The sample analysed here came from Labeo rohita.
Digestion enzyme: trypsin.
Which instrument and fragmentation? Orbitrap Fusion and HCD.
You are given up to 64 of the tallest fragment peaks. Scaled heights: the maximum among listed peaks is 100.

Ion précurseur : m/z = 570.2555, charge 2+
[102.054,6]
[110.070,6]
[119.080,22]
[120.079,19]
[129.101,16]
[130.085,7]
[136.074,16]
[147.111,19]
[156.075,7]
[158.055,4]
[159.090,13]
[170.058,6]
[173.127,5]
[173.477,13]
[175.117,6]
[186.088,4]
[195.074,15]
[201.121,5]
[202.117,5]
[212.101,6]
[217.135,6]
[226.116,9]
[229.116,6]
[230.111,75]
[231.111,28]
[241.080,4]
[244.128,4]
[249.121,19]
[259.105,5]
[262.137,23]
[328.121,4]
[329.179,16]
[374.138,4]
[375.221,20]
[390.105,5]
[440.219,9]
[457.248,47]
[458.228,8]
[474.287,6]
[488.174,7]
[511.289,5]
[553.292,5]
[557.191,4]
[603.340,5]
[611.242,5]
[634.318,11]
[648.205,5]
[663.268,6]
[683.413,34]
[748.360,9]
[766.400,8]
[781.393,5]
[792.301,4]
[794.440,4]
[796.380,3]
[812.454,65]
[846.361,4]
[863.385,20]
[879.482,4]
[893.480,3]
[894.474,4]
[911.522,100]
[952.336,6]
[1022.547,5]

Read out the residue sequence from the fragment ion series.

In neutral form, the 2+ precursor at m/z 570.2555 has a mass of 1138.496 Da.

Here is the y series, read from the C-terminus and starting from water plus a proton (19.018):
y1 147.111: +128.093 = K
y2 262.137: +115.026 = D
y3 375.221: +113.084 = L/I
y4 474.287: +99.066 = V
y5 634.318: +160.031 = C(+57.02)
y6 748.360: +114.042 = N
y7 863.385: +115.025 = D
Intact peptide (MH+) less the final y ion: 276.12 = a gap consistent with E + F

Combined: <276.12>DNC[+57.0215]VLDK. These steps give only the mass of each gap. Each L may be isoleucine.

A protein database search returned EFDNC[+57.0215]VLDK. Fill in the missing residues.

276.12 = EF (calculated 276.111)
Its calculated mass is 1138.496 Da, and the precursor gives 1138.496.

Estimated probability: 0.99
Peaks accounted for:
147.111  y1
262.137  y2
375.221  y3
474.287  y4
634.318  y5
748.360  y6
863.385  y7
129.101  y1-18
130.085  y1-17
244.128  y2-18
846.361  y7-17
259.105  b2-18
488.174  b4-18
648.205  b5-18
102.054  a1
249.121  a2
390.105  int. DNC[+57.0215]
120.079  F immonium
Another precursor seems to contribute: TQVEILPQGR/2 at m/z 570.82, with y1 175.117, b2 230.111, b3 329.179, y4 457.248, y6 683.413, y7 812.454, y8 911.522